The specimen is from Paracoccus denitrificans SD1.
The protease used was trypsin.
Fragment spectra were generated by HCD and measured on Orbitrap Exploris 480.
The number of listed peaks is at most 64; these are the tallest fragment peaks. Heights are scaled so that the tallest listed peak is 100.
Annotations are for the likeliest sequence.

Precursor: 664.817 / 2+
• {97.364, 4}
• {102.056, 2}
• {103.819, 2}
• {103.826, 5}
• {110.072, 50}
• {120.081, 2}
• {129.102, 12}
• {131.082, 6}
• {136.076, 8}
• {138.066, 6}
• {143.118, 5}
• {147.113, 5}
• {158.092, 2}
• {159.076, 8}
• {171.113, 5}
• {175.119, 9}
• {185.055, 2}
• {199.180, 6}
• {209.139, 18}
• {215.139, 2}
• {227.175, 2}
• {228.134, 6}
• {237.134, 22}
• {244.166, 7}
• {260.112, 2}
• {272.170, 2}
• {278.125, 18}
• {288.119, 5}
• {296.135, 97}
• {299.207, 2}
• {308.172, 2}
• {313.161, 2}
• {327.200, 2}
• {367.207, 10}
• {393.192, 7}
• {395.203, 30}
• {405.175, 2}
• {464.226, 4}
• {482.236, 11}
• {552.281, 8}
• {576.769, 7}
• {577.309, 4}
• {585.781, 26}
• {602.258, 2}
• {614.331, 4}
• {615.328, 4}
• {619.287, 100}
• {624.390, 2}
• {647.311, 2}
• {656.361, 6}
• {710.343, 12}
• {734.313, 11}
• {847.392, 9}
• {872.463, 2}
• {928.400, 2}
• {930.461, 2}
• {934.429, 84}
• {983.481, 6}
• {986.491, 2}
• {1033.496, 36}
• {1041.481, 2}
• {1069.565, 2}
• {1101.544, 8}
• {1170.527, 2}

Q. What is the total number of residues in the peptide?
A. It has 12 residues.

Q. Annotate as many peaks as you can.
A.
175.119 → y1 +R
393.192 → y3 +SM
619.287 → y5 +PE
734.313 → y6 +D
847.392 → y7 +I
934.429 → y8 +S
1033.496 → y9 +V
585.781 → y10^2 +H
159.076 → b2 +SA
296.135 → b3 +H
395.203 → b4 +V
482.236 → b5 +S
710.343 → b7 +ID
158.092 → y1-NH3
602.258 → y5-NH3
278.125 → b3-H2O
464.226 → b5-H2O
577.309 → b6-H2O
131.082 → a2
367.207 → a4
209.139 → internal HV-CO
237.134 → internal HV
308.172 → internal AHV
102.056 → immonium E
110.072 → immonium H

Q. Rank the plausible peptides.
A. SAHVSIDPESMR [99%]

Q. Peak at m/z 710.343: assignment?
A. Peak at m/z 710.343, assigned b7: the first 7 residues (SAHVSID), charge 1+.

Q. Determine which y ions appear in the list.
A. y1, y3, y5, y6, y7, y8, y9 and y10.

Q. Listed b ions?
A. b2, b3, b4, b5 and b7.